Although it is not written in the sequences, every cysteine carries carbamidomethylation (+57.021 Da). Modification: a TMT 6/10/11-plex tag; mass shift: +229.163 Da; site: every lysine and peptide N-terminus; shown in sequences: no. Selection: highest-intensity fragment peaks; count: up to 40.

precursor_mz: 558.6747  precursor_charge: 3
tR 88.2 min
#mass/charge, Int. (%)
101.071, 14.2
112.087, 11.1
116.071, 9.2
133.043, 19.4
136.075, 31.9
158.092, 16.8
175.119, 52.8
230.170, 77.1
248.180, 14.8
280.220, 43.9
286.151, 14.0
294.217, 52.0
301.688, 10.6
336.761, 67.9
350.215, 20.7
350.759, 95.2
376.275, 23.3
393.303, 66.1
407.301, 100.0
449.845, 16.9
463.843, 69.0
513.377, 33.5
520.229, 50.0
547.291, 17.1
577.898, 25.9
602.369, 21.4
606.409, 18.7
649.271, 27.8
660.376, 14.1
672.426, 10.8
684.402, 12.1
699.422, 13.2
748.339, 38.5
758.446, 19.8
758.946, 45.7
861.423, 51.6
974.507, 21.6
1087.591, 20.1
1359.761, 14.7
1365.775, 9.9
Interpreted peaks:
| m/z | ion |
|---|---|
| 175.12 | y(1) |
| 520.23 | y(4) |
| 649.27 | y(5) |
| 748.34 | y(6) |
| 861.42 | y(7) |
| 974.51 | y(8) |
| 1087.59 | y(9) |
| 294.22 | b(1)(2+) |
| 350.76 | b(2)(2+) |
| 407.30 | b(3)(2+) |
| 463.84 | b(4)(2+) |
| 513.38 | b(5)(2+) |
| 577.90 | b(6)(2+) |
| 606.41 | b(7)(2+) |
| 158.09 | y(1)-17 |
| 286.15 | y(2)-17 |
| 101.07 | imm Q |
| 112.09 | imm R-17 |
| 133.04 | imm C(cam) |
| 230.17 | whole tag |
Peptide: KLIIVEGCQR (prob. 0.99)
Modified residues: only the fixed ones; Calculated monoisotopic mass: 1673.0064 Da; Precursor error: -2.5 ppm; Intensity explained: 63%; Cleavages seen: 8 of 9; Measured neutral mass: 1673.002 Da; Specificity: one end was not made by the enzyme; Order taken from the database: C8-Q9

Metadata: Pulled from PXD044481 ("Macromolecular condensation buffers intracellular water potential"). The sample material stems from Mus musculus. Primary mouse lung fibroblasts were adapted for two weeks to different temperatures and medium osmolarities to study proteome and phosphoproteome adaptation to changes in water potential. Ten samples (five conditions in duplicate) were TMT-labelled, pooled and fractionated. Sample details: material: primary lung fibroblasts; tmt channels: control, hypoosmotic, hyperosmotic, low temperature, high temperature (duplicates) mixed in one run. Protein digestion was performed with trypsin. These are HCD spectra acquired on Q Exactive.